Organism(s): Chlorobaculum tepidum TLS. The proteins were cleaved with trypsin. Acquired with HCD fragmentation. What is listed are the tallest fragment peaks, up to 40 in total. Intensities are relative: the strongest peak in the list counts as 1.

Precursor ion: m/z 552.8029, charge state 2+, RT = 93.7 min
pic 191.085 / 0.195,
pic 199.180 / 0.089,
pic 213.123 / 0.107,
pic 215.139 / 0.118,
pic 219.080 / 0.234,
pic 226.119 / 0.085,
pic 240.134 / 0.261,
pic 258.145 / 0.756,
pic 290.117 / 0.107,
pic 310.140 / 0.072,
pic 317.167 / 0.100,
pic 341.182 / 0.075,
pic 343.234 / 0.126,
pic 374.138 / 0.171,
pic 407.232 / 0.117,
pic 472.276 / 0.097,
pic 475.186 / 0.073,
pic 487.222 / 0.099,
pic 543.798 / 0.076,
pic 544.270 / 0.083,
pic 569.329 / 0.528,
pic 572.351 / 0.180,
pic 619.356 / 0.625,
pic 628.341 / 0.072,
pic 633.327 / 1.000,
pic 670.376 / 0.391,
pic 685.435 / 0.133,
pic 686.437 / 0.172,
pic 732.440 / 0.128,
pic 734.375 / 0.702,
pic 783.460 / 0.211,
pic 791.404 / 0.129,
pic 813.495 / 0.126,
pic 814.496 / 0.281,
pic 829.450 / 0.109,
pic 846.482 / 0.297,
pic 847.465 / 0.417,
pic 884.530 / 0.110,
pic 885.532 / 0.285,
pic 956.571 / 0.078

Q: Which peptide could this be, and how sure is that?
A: SGLLTPEM[+15.9949]IK (firm, 99%)

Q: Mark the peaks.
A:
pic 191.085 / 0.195 [none],
pic 199.180 / 0.089 [none],
pic 213.123 / 0.107 [none],
pic 215.139 / 0.118 [internal LT],
pic 219.080 / 0.234 [none],
pic 226.119 / 0.085 [none],
pic 240.134 / 0.261 [b3-H2O],
pic 258.145 / 0.756 [b3],
pic 290.117 / 0.107 [none],
pic 310.140 / 0.072 [none],
pic 317.167 / 0.100 [y5²⁺],
pic 341.182 / 0.075 [none],
pic 343.234 / 0.126 [y3-CH4SO],
pic 374.138 / 0.171 [internal PEM[+15.9949]],
pic 407.232 / 0.117 [y3],
pic 472.276 / 0.097 [b5],
pic 475.186 / 0.073 [internal TPEM[+15.9949]],
pic 487.222 / 0.099 [internal PEM[+15.9949]I],
pic 543.798 / 0.076 [precursor-H2O²⁺],
pic 544.270 / 0.083 [none],
pic 569.329 / 0.528 [b6],
pic 572.351 / 0.180 [none],
pic 619.356 / 0.625 [none],
pic 628.341 / 0.072 [none],
pic 633.327 / 1.000 [y5],
pic 670.376 / 0.391 [y6-CH4SO],
pic 685.435 / 0.133 [none],
pic 686.437 / 0.172 [none],
pic 732.440 / 0.128 [none],
pic 734.375 / 0.702 [y6],
pic 783.460 / 0.211 [y7-CH4SO],
pic 791.404 / 0.129 [none],
pic 813.495 / 0.126 [none],
pic 814.496 / 0.281 [none],
pic 829.450 / 0.109 [y7-H2O],
pic 846.482 / 0.297 [none],
pic 847.465 / 0.417 [y7],
pic 884.530 / 0.110 [none],
pic 885.532 / 0.285 [none],
pic 956.571 / 0.078 [none]
Probable co-eluting peptide: M[+15.9949]AAQIANVLR [z=2] - b2 219.080, b3 290.117, y5 572.351, y6 685.435, y7 813.495, y8 884.530